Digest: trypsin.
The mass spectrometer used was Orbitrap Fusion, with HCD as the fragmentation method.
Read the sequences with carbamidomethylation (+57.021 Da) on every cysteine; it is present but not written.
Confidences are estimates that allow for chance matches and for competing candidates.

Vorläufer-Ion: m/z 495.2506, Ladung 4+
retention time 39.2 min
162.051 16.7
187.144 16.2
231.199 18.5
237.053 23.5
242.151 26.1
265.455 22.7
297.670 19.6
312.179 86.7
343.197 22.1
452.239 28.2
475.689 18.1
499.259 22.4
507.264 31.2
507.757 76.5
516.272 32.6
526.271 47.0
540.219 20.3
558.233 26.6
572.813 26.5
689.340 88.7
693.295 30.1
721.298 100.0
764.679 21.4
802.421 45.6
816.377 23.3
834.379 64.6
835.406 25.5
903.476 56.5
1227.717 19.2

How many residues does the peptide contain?
Residues: 16.

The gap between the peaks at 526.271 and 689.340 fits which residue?
Observed difference: 163.069. Matching residue: tyrosine (Y). Residue mass: 163.063.

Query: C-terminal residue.
Arginine (R).

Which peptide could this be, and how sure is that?
EHSFGYLLQTLYVDHR (0.99)

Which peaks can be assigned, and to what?
mz,ion
242.151,internal-LQ
312.179,y2
343.197,internal-LQT
452.239,y7++
507.264,y8-H2O++
507.757,y8-NH3++
516.272,y8++
526.271,y4
540.219,b5-H2O
558.233,b5
572.813,y9++
689.340,y5
721.298,b6
802.421,y6
816.377,b7-H2O
834.379,b7
903.476,y7

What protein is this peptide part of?
Thioesterase superfamily protein (FEAC_05010, A0A0D8FWW7), residues 273 to 288.

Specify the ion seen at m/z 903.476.
m/z 903.476 is y7: the last 7 residues (TLYVDHR), charge 1+.